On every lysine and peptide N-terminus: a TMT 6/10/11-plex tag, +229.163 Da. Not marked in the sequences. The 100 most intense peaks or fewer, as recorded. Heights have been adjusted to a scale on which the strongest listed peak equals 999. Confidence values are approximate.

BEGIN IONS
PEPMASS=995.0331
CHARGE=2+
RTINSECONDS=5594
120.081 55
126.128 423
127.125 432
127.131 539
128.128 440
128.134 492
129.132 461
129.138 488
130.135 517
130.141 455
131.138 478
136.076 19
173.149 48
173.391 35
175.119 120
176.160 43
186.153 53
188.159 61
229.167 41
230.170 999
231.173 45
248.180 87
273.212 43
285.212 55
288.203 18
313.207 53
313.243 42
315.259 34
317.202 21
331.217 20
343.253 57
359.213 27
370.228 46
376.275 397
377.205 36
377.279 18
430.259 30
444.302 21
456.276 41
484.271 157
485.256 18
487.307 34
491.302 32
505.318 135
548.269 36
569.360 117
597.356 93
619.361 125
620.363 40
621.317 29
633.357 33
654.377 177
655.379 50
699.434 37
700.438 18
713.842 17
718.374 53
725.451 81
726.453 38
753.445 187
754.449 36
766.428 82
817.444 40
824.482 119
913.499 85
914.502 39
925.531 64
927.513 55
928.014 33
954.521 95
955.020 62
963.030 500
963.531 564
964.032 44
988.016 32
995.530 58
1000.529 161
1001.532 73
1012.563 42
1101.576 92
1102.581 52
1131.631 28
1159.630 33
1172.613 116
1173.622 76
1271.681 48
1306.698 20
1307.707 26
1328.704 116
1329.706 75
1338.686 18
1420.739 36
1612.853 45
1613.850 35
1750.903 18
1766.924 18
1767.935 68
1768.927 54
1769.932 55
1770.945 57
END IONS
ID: M[Oxidation]GNLGVATSFFNEK (99%)
Formula: C83[13C]8H143N19[15N]2O26S
Theoretical neutral mass: 1988.0443 Da
Mass error: +3.7 ppm
Explained intensity: 83%
Backbone bonds with an ion: 12 of 13
Identified fragments: 120.081 [imm(F)], 126.128 [reporter ion], 127.125 [reporter ion], 127.131 [reporter ion], 128.128 [reporter ion], 128.134 [reporter ion], 129.132 [reporter ion], 129.138 [reporter ion], 130.135 [reporter ion], 130.141 [reporter ion], 131.138 [reporter ion], 230.170 [tag ion], 231.173 [tag ion isotope], 370.228 [b2-CH4SO], 376.275 [y1], 377.205 [b1], 377.279 [y1 isotope], 484.271 [b3-CH4SO], 487.307 [y2-H2O], 505.318 [y2], 548.269 [b3], 597.356 [b4-CH4SO], 619.361 [y3], 620.363 [y3 isotope], 654.377 [b5-CH4SO], 655.379 [b5-CH4SO isotope], 718.374 [b5], 753.445 [b6-CH4SO], 754.449 [b6-CH4SO isotope], 766.428 [y4], 817.444 [b6], 824.482 [b7-CH4SO], 913.499 [y5], 914.502 [y5 isotope], 925.531 [b8-CH4SO], 963.030 [precursor-CH4SO 2+], 963.531 [precursor-CH4SO 2+ isotope], 964.032 [precursor-CH4SO 2+ 2nd isotope], 1000.529 [y6], 1001.532 [y6 isotope], 1012.563 [b9-CH4SO], 1101.576 [y7], 1102.581 [y7 isotope], 1159.630 [b10-CH4SO], 1172.613 [y8], 1173.622 [y8 isotope], 1271.681 [y9], 1306.698 [b11-CH4SO], 1307.707 [b11-CH4SO isotope], 1328.704 [y10], 1329.706 [y10 isotope], 1420.739 [b12-CH4SO], 1612.853 [y13], 1613.850 [y13 isotope]

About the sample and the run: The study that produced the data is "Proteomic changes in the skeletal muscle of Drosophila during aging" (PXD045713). The sample was taken from Drosophila melanogaster. The proteins had been digested by trypsin. Spectra were recorded on Orbitrap Fusion using HCD fragmentation.